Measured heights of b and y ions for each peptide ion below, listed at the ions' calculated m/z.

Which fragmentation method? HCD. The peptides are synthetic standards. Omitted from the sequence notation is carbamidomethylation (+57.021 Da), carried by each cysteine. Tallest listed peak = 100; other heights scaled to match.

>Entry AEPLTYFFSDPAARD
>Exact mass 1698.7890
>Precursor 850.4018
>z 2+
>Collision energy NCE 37
201.0870 7 [b2]
290.1459 2 [y2]
298.1397 5 [b3]
361.1830 2 [y3]
411.2238 1 [b4]
432.2201 1 [y4]
529.2729 100 [y5]
644.2998 2 [y6]
645.2935 1 [y11 2+]
675.3348 1 [b6]
731.3318 5 [y7]
878.4003 10 [y8]
1025.4686 12 [y9]
1056.5037 1 [b9]
1171.5306 1 [b10]
1188.5320 8 [y10]
1289.5797 9 [y11]
1402.6637 2 [y12]
1499.7166 2 [y13]

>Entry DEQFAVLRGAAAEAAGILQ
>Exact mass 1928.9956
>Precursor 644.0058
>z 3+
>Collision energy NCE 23
147.0764 100 [y1]
245.0768 8 [b2]
260.1605 68 [y2]
373.1354 9 [b3]
373.2445 3 [y3]
430.2660 4 [y4]
480.2509 3 [b8 2+]
501.3031 2 [y5]
508.7616 2 [b9 2+]
520.2038 4 [b4]
544.2802 4 [b10 2+]
572.3402 4 [y6]
579.7988 7 [b11 2+]
591.2409 4 [b5]
615.3173 9 [b12 2+]
620.8541 2 [y13 2+]
679.8386 15 [b13 2+]
690.3093 5 [b6]
715.3572 23 [b14 2+]
750.8757 19 [b15 2+]
779.3864 78 [b16 2+]
835.9285 23 [b17 2+]
843.4570 5 [y9]
843.4703 5 [y17 2+]
892.4705 9 [b18 2+]
959.4945 3 [b8]
1087.5531 3 [b10]
1158.5902 4 [b11]

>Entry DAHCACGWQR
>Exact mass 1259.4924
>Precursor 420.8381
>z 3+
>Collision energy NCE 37
175.1190 56 [y1]
187.0713 2 [b2]
242.5841 2 [b4 2+]
245.1321 2 [y3 2+]
303.1775 78 [y2]
324.1302 56 [b3]
358.1180 2 [b6 2+]
484.1609 35 [b4]
489.2568 37 [y3]
546.2783 100 [y4]
555.1980 16 [b5]
706.3090 14 [y5]
715.2286 2 [b6]
777.3461 2 [y6]
937.3767 3 [y7]

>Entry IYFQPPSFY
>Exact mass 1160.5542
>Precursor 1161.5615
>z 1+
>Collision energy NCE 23
277.1547 1 [b2]
329.1496 1 [y2]
416.1816 1 [y3]
424.2231 1 [b3]
513.2344 1 [y4]
552.2817 2 [b4]
610.2871 100 [y5]
649.3344 4 [b5]
738.3457 5 [y6]
746.3872 1 [b6]
833.4192 2 [b7]
885.4141 2 [y7]
980.4876 9 [b8]
1048.4774 1 [y8]

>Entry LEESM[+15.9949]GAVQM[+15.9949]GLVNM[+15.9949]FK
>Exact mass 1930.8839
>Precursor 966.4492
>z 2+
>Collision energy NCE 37
147.1128 22 [y1]
243.1339 100 [b2]
294.1812 42 [y2]
372.1765 23 [b3]
441.2166 44 [y3]
459.2086 13 [b4]
555.2595 84 [y4]
654.3279 37 [y5]
734.3026 7 [b7]
767.4120 9 [y6]
824.4335 34 [y7]
833.3710 3 [b8]
1099.5275 12 [y9]
1269.6329 3 [y11]
1326.6544 5 [y12]

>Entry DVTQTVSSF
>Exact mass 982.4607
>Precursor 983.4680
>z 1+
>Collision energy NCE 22
215.1026 6 [b2]
253.1183 2 [y2]
316.1503 6 [b3]
340.1503 7 [y3]
439.2187 4 [y4]
444.2089 22 [b4]
540.2664 31 [y5]
545.2566 91 [b5]
644.3250 100 [b6]
668.3250 22 [y6]
731.3570 48 [b7]
769.3727 24 [y7]
818.3890 23 [b8]